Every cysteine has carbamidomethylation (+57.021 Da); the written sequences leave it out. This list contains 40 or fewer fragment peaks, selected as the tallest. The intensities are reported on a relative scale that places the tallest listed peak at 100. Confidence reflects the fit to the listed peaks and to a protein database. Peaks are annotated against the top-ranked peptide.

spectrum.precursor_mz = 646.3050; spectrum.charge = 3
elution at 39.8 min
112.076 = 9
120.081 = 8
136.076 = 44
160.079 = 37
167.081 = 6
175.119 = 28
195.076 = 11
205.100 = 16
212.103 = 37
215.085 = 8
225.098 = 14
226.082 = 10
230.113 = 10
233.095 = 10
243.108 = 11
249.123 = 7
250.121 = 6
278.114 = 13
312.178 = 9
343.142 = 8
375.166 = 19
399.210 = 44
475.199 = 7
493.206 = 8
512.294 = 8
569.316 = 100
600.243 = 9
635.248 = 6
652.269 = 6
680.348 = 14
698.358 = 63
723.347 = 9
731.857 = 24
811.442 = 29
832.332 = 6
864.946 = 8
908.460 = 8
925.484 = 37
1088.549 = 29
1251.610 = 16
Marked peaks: y1 +R = 175.12 | y2 +H = 312.18 | y3 +S = 399.21 | y4 +I = 512.29 | y5 +G = 569.32 | y6 +Q[Deamidated] = 698.36 | y7 +L = 811.44 | y8 +N = 925.48 | y9 +Y = 1088.55 | y10 +Y = 1251.61 | y12^2+ +PN = 731.86 | b2 +MT = 233.10 | b4 +QN = 475.20 | y6-H2O = 680.35 | y8-NH3 = 908.46 | y12-NH3^2+ = 723.35 | b2-H2O = 215.09 | b3-H2O = 343.14 | b7-NH3 = 832.33 | a2 = 205.10 | internal-NP = 212.10 | internal-SH = 225.10 | internal-TQ = 230.11 | internal-QN = 243.11 | internal-NY-CO = 250.12 | internal-NY = 278.11 | internal-PNY = 375.17 | internal-PNYYN = 652.27 | imm. Y = 136.08
Putative peptide: MTQNPNYYNLQ[Deamidated]GISHR, probability 0.99
Mods: deamidation on Q11 | Monoisotopic mass: 1935.8897 Da | Error: +1.8 ppm | Bonds covered: 12 of 15 | Species: Homo sapiens

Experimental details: Organism: Homo sapiens. Proteolysis: trypsin. MS2 fragmentation method: HCD.